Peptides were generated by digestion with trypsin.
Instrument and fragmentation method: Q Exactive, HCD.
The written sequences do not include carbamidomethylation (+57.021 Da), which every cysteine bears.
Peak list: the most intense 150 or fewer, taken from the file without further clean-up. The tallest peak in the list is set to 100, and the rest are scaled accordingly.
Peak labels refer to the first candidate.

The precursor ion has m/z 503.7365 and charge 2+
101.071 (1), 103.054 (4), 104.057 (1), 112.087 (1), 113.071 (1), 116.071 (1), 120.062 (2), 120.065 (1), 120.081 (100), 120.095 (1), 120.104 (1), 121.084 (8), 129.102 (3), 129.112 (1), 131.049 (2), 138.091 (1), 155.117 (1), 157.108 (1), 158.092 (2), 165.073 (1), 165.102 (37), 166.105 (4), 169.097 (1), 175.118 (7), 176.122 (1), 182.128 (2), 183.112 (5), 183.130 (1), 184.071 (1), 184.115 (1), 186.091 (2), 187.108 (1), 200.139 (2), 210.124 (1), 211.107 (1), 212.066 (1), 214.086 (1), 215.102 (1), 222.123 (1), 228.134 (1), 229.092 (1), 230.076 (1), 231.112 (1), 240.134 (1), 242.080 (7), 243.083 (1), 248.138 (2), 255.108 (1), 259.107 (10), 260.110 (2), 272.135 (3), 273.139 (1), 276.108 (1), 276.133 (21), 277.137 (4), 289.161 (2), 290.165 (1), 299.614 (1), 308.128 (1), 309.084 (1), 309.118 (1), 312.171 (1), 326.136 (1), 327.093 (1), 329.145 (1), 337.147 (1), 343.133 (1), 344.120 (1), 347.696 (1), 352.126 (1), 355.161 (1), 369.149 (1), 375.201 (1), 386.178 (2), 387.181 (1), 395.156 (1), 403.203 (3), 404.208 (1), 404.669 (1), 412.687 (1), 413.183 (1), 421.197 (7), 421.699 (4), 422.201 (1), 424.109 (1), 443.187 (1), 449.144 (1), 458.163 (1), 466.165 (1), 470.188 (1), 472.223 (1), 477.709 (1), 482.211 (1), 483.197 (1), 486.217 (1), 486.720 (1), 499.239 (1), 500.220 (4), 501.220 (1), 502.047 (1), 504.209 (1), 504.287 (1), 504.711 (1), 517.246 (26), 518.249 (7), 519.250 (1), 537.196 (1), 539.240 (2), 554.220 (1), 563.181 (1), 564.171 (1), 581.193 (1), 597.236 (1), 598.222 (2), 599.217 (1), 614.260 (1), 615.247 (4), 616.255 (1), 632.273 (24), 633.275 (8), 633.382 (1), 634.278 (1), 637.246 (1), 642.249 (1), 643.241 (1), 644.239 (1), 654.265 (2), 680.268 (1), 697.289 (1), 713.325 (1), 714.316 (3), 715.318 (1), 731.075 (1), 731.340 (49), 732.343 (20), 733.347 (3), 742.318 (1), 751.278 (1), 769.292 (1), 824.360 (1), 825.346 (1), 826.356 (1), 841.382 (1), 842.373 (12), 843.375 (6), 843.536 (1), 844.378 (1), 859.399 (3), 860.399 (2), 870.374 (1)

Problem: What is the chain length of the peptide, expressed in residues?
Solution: It has 8 residues.

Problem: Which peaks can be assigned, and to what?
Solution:
- immonium F, 120.081
- y6, 731.340
- y4, 517.246
- y5, 632.273
- b2, 276.133
- y6 M+1, 732.343
- y7-NH3, 842.373
- b2-NH3, 259.107
- y5 M+1, 633.275
- immonium F M+1, 121.084
- y1, 175.118
- y7-H2O²⁺, 421.197
- y4 M+1, 518.249
- y7-NH3 M+1, 843.375
- y5-NH3, 615.247
- y4-NH3, 500.220
- y7-H2O²⁺ M+1, 421.699
- b2 M+1, 277.137
- y7, 859.399
- y6-NH3, 714.316
- y3, 403.203
- y2-NH3, 272.135
- y6 M+2, 733.347
- y2, 289.161
- a2, 248.138
- y7 M+1, 860.399
- y3-NH3, 386.178
- b2-NH3 M+1, 260.110
- y1-NH3, 158.092
- int QV-CO, 200.139
- int NN, 229.092
- int DN, 230.076
- immonium R-NH3, 112.087
- y4-NH3 M+1, 501.220
- y5-NH3 M+1, 616.255
- immonium Q, 101.071
- y5 M+2, 634.278
- y6-NH3 M+1, 715.318
- y7-NH3 M+2, 844.378
- y6-H2O, 713.325
- int VD, 215.102
- int VD-CO, 187.108
- y5-NH3²⁺, 308.128
- y7-H2O²⁺ M+2, 422.201
- y7-H2O, 841.382
- int VDNN, 443.187
- y3-NH3 M+1, 387.181
- y1-H2O, 157.108
- int VDN, 329.145
- b3, 375.201
- y4 M+2, 519.250
- y5-H2O, 614.260
- y3 M+1, 404.208
- int DNN, 344.120
- immonium R, 129.112
- y1 M+1, 176.122
- int NNN, 343.133
- y4-H2O, 499.239
- y2-NH3 M+1, 273.139
- int QV, 228.134
- int DNNN, 458.163
- y2 M+1, 290.165

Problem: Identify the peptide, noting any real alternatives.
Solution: FQVDNNNR
Est. probability: 0.99
Other possibilities: none

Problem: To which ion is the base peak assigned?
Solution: m/z 120.081 represents immonium F, namely the immonium ion of phenylalanine.